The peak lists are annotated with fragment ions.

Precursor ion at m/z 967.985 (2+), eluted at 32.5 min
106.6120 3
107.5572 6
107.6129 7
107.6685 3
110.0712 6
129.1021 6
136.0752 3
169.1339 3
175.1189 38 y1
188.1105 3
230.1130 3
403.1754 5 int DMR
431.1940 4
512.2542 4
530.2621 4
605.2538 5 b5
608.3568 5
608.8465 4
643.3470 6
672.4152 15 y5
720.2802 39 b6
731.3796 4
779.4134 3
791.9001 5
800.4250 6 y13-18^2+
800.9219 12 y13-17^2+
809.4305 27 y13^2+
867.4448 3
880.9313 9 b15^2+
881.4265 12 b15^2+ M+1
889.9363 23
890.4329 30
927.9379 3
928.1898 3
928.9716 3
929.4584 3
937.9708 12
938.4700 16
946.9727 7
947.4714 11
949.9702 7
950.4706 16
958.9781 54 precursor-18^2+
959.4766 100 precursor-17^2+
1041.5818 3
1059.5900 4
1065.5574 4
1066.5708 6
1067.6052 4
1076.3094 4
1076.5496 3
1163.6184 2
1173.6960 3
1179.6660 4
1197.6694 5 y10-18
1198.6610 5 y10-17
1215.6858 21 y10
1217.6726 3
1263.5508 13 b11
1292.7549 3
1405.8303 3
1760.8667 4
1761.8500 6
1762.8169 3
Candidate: MADMRDPAIFDEVLRR (confidence 0.90)
Mods: none
Intensity explained: 57%
Bonds covered: 5 of 15
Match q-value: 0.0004
Protein's organism: Akkermansia muciniphila
Observed mass: 1933.955 Da

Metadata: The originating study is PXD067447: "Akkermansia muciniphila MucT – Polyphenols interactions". The sample material stems from Akkermansia muciniphila ATCC BAA-835. The proteins underwent trypsin digestion. Mass spectrometer: Orbitrap Exploris 480. Fragmentation method: HCD.